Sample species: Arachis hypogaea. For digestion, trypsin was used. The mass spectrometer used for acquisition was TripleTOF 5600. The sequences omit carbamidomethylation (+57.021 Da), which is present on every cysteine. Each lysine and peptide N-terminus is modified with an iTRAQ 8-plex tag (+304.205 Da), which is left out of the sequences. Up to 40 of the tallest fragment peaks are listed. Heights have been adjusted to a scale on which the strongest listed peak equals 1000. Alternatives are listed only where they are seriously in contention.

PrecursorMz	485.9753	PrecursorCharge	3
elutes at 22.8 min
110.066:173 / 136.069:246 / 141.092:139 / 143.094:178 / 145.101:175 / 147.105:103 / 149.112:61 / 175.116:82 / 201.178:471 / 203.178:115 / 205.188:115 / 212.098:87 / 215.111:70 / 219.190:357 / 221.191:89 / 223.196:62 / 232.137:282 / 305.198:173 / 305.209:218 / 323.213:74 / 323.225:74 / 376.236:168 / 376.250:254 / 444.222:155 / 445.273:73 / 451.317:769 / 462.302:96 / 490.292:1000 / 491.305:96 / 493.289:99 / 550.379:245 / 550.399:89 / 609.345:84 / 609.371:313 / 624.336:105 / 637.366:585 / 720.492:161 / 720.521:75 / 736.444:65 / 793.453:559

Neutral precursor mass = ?
The m/z less the proton mass (1.00728), all multiplied by 3, is 1454.904 Da.

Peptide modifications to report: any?
Nope.

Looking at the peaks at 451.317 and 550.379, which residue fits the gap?
The residue mass of valine (V) is 99.068, which matches the gap of 99.062.

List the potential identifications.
{"ANFVGLVK": 0.99}

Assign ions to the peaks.
  451.32 y1
  550.38 y2
  720.49 y4
  376.25 b1
  490.29 b2
  637.37 b3
  793.45 b5
  462.30 a2
  609.37 a3

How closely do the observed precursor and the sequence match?
Expected m/z 485.9763; deviation -2.0 ppm.

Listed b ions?
b1, b2, b3 and b5.